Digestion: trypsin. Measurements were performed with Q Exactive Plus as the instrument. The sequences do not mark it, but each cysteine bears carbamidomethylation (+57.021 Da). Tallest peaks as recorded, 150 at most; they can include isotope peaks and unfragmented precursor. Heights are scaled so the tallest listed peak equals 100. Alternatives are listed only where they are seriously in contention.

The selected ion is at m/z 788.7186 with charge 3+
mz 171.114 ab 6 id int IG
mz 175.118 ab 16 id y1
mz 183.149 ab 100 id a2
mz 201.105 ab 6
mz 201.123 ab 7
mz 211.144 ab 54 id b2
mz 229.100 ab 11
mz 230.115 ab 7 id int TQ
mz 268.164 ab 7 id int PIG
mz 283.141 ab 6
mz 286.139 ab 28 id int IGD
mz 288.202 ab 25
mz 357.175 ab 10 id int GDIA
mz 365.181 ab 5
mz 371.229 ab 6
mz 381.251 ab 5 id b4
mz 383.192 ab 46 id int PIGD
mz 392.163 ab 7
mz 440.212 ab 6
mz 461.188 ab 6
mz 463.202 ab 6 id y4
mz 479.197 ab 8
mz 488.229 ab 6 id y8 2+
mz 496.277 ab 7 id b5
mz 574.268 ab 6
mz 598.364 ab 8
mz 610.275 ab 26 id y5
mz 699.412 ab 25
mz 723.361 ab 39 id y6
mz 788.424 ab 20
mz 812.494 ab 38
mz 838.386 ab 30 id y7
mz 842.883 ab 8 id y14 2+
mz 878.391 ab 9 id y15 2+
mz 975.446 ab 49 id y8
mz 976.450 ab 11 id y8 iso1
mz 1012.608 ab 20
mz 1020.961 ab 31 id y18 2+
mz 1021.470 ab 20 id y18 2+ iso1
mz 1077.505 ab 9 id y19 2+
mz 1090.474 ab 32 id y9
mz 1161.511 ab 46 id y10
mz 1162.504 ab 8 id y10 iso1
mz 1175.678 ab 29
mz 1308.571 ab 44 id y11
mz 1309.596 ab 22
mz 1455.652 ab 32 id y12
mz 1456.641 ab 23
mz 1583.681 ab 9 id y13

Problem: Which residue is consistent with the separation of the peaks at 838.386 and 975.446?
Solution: Measured gap 137.060 versus residue mass 137.059: a match to histidine (H).

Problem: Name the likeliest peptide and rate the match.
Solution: LPIGDIATQFFADHDIFCAGR (prob. 99%)

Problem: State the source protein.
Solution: T-complex protein 1 subunit eta (PBANKA_0406500, A0A509AFF6), residues 295 to 315.

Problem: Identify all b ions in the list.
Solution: b2, b4 and b5.

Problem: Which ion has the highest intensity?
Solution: m/z 183.149 = a2; the first 2 residues (LP), charge 1+, minus CO.

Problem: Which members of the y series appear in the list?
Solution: y1, y4, y5, y6, y7, y8, y9, y10, y11, y12, y13, y14, y15, y18 and y19.